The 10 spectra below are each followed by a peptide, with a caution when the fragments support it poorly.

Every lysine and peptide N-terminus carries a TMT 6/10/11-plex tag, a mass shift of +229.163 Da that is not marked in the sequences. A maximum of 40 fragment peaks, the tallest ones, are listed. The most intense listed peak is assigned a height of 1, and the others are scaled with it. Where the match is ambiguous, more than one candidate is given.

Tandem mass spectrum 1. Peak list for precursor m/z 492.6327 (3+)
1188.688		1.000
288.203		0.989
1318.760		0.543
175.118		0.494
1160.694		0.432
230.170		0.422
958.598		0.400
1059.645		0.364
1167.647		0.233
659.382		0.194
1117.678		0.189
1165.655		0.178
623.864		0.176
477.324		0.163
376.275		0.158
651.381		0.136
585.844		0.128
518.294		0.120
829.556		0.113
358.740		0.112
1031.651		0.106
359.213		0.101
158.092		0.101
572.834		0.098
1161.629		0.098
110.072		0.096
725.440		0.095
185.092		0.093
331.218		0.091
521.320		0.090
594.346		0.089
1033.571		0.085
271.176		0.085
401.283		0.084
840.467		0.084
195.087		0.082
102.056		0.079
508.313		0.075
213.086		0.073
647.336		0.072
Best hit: EKIETELR
How sure: very strong, 99%
Cleavages seen: 7 of 7
Observed mass: 1474.876 Da
Peak assignments:
  102.056 imm(E)
  158.092 y1-NH3
  175.118 y1
  230.170 whole tag
  271.176 y2-NH3
  288.203 y2
  331.218 a1
  358.740 b2²⁺
  359.213 b1
  518.294 y4
  521.320 b5-H2O²⁺
  585.844 b6-H2O²⁺
  647.336 y5
  829.556 b3
  958.598 b4
  1031.651 a5
  1059.645 b5
  1117.678 y7
  1160.694 a6
  1188.688 b6

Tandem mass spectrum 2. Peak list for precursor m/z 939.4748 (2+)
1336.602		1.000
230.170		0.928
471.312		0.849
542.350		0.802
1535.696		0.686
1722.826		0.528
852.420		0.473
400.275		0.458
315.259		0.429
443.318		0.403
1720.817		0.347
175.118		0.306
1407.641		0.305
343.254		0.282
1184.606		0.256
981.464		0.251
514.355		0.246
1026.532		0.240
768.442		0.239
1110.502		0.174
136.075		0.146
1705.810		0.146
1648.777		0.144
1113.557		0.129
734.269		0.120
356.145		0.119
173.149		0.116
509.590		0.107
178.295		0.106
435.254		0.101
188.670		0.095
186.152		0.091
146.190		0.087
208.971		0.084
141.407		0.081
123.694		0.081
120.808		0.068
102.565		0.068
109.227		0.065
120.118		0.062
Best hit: LGAAPEEESAYVAGER
How sure: very strong, 99%
Cleavages seen: 10 of 15
Protein: NSFL1 cofactor p47 (NSFL1C, A0A8C0T4Z7)
Organism: Canis lupus
Observed mass: 1876.935 Da
Peak assignments:
  136.075 imm(Y)
  175.118 y1
  230.170 whole tag
  315.259 a1
  343.254 b1
  356.145 internal PEE
  400.275 b2
  443.318 a3
  471.312 b3
  514.355 a4
  542.350 b4
  768.442 b6
  852.420 y8
  981.464 y9
  1026.532 b8
  1110.502 y10
  1113.557 b9
  1184.606 b10
  1336.602 y12
  1407.641 y13
  1535.696 y15

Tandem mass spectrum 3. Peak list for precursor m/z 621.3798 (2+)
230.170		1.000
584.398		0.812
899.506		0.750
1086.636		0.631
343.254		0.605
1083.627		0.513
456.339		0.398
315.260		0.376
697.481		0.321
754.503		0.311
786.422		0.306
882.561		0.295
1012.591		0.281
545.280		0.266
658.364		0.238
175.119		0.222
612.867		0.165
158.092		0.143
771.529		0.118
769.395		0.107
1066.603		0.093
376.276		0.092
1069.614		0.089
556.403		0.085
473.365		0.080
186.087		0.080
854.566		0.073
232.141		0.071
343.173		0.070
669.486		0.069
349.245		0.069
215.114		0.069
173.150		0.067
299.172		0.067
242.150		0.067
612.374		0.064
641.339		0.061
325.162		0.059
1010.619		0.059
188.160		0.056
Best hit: LLQLGQQGR
How sure: very strong, 99%
Cleavages seen: 8 of 8
Observed mass: 1240.745 Da
Peak assignments:
  158.092 y1-NH3
  175.119 y1
  186.087 internal GQ
  215.114 y2-NH3
  230.170 whole tag
  232.141 y2
  242.150 internal LQ
  299.172 internal QLG
  315.260 a1
  343.173 y3-NH3
  343.254 b1
  456.339 b2
  545.280 y5
  556.403 a3
  584.398 b3
  612.374 parent-H2O²⁺
  612.867 parent-NH3²⁺
  641.339 y6-NH3
  658.364 y6
  669.486 a4
  697.481 b4
  754.503 b5
  769.395 y7-NH3
  786.422 y7
  854.566 a6
  882.561 b6
  899.506 y8
  1010.619 b7

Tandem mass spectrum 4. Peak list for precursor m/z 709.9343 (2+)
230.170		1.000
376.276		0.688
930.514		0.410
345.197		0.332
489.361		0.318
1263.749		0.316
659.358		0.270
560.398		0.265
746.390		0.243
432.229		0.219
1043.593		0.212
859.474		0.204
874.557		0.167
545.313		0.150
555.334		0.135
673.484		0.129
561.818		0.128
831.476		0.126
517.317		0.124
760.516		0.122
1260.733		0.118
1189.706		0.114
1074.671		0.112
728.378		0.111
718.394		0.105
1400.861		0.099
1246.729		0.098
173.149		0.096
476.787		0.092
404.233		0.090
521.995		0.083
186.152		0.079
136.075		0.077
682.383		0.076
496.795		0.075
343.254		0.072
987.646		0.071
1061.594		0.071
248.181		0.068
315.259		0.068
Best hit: DSLNSIALK
How sure: very strong, 99%
Cleavages seen: 8 of 8
Protein: Oxidation resistance protein 1 (OXR1, A0A8C0PLU1)
Organism: Canis lupus
Observed mass: 1417.854 Da
Peak assignments:
  230.170 whole tag
  345.197 b1
  376.276 y1
  404.233 a2
  432.229 b2
  489.361 y2
  517.317 a3
  545.313 b3
  560.398 y3
  659.358 b4
  673.484 y4
  718.394 a5
  728.378 b5-H2O
  746.390 b5
  760.516 y5
  831.476 a6
  859.474 b6
  874.557 y6
  930.514 b7
  987.646 y7
  1043.593 b8
  1074.671 y8

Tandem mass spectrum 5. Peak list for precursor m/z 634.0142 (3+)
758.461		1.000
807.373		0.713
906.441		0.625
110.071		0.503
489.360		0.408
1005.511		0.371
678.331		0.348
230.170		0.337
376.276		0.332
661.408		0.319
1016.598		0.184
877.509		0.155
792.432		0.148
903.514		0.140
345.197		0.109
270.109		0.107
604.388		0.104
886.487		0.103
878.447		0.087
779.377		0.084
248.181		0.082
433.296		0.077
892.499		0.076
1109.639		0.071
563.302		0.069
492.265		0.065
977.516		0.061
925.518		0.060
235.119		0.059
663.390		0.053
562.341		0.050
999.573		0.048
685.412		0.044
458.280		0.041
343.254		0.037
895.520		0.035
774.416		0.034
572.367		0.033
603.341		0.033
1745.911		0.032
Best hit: DFADEVVHPGDLK
How sure: very strong, 99%
Cleavages seen: 12 of 12
Protein: Tyrosine--tRNA ligase (YARS1, A0A8C0NIQ1)
Organism: Canis lupus
Observed mass: 1899.021 Da
Peak assignments:
  110.071 imm(H)
  230.170 whole tag
  235.119 internal HP
  270.109 internal PGD
  345.197 b1
  376.276 y1
  489.360 y2
  492.265 b2
  563.302 b3
  603.341 y9-NH3²⁺
  604.388 y3
  661.408 y4
  678.331 b4
  758.461 y5
  779.377 a5
  807.373 b5
  877.509 y6-H2O
  878.447 a6
  895.520 y6
  906.441 b6
  977.516 a7
  1005.511 b7

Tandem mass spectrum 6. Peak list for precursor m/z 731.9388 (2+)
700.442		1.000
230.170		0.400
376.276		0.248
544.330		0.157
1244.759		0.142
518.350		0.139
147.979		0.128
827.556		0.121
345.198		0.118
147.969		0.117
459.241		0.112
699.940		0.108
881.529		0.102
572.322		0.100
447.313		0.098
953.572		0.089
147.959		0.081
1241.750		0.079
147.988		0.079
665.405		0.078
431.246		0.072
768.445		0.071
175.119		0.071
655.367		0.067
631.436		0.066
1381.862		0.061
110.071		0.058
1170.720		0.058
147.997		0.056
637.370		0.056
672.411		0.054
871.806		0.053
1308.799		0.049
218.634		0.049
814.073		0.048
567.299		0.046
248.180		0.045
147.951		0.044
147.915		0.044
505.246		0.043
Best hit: DNIM(+15.99)LLAAK
How sure: very strong, 99%
Cleavages seen: 7 of 8
Observed mass: 1461.863 Da
Peak assignments:
  230.170 whole tag
  345.198 b1
  376.276 y1
  431.246 a2
  447.313 y2
  459.241 b2
  518.350 y3
  544.330 a3
  572.322 b3
  631.436 y4
  699.940 parent-CH4SO²⁺
  768.445 b5-CH4SO
  827.556 y6-CH4SO
  881.529 b6-CH4SO

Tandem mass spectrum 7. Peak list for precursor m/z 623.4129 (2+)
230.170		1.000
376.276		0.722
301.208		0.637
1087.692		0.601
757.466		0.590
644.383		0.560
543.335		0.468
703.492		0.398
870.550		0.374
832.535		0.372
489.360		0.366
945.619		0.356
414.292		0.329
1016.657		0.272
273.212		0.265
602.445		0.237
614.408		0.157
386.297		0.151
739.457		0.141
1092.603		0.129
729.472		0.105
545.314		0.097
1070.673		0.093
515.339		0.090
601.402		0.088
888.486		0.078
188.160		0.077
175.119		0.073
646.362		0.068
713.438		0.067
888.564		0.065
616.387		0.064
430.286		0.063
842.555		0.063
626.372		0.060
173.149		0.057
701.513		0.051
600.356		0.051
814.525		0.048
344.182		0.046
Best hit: TVDVLLK
How sure: moderate, 80%
Observed mass: 1244.811 Da
Peak assignments:
  230.170 whole tag
  376.276 y1
  430.286 b2
  489.360 y2
  545.314 b3
  602.445 y3
  614.408 parent-H2O²⁺
  616.387 a4
  626.372 b4-H2O
  644.383 b4
  701.513 y4
  729.472 a5
  739.457 b5-H2O
  757.466 b5
  842.555 a6
  870.550 b6

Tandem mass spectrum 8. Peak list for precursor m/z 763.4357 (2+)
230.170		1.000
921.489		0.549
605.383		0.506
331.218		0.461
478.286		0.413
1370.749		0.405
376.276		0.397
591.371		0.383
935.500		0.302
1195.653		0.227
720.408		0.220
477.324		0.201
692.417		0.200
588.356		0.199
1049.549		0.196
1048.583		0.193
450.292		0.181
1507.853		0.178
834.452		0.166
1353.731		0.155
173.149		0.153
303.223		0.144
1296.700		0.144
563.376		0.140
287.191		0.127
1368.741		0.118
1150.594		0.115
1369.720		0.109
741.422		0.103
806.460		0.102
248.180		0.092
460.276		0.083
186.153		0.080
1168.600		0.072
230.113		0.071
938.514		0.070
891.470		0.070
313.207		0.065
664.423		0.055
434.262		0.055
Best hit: TFLTNDQTK
How sure: very strong, 99%
Cleavages seen: 8 of 8
Protein: E3 SUMO-protein ligase RanBP2 (RANBP2, A0A8C0PI74)
Organism: Canis lupus
Observed mass: 1524.857 Da
Peak assignments:
  230.113 internal QT
  230.170 whole tag
  303.223 a1
  331.218 b1
  376.276 y1
  450.292 a2
  460.276 b2-H2O
  477.324 y2
  478.286 b2
  563.376 a3
  588.356 y3-NH3
  591.371 b3
  605.383 y3
  664.423 a4
  692.417 b4
  720.408 y4
  806.460 b5
  834.452 y5
  921.489 b6
  935.500 y6
  1048.583 y7
  1049.549 b7
  1150.594 b8
  1195.653 y8

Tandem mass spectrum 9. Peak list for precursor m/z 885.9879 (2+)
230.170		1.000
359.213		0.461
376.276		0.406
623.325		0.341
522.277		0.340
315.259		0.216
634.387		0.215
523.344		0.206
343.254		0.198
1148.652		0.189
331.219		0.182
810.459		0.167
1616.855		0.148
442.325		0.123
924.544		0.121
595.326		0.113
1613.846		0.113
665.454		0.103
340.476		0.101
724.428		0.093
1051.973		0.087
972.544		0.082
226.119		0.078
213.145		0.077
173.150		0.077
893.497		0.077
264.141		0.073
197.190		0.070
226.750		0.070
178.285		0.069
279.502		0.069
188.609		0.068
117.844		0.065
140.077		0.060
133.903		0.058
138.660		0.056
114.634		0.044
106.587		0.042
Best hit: EYTPQLSAEFK
How sure: very strong, 99%
Cleavages seen: 6 of 10
Protein: ubiquitinyl hydrolase 1 (USP43, A0A8I3MPN8)
Organism: Canis lupus
Observed mass: 1769.961 Da
Peak assignments:
  226.119 internal PQ
  230.170 whole tag
  331.219 a1
  359.213 b1
  376.276 y1
  522.277 b2
  523.344 y2
  595.326 a3
  623.325 b3
  810.459 y5
  1148.652 y8

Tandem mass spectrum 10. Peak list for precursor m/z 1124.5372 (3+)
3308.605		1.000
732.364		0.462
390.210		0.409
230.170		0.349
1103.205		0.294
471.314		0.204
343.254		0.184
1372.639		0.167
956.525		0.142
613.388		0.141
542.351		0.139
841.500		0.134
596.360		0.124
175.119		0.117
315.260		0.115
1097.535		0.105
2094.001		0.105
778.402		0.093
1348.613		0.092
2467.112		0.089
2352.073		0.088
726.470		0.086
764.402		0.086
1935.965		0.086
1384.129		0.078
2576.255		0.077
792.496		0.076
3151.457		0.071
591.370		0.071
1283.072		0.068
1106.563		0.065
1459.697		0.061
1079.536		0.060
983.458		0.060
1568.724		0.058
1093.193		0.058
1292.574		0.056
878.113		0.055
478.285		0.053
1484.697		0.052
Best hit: LQAALDDEEAGGRPAM(+15.99)EPGNGSLDLGGDSAGR
How sure: strong, 90%
Cleavages seen: 12 of 31
Protein: Heterogeneous nuclear ribonucleoprotein U (HNRNPU, A0A8C0Q5X6)
Organism: Canis lupus
Observed mass: 3370.590 Da
Peak assignments:
  175.119 y1
  230.170 whole tag
  315.260 a1
  343.254 b1
  390.210 y4
  471.314 b2
  542.351 b3
  596.360 b4-NH3
  613.388 b4
  726.470 b5
  732.364 y8
  778.402 b13²⁺
  841.500 b6
  956.525 b7
  1103.205 parent-CH4SO³⁺
  1372.639 y15
  1935.965 b17-CH4SO
  2094.001 y23-CH4SO
  2352.073 y25-CH4SO
  2467.112 y26-CH4SO
  2576.255 b24-CH4SO

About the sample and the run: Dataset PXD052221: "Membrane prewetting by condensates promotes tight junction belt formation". The analysed material came from Canis lupus familiaris. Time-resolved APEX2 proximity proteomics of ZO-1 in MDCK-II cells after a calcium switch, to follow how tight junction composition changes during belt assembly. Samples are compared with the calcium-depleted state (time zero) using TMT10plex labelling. Peptides were generated by digestion with trypsin. Recorded on Orbitrap Fusion Lumos.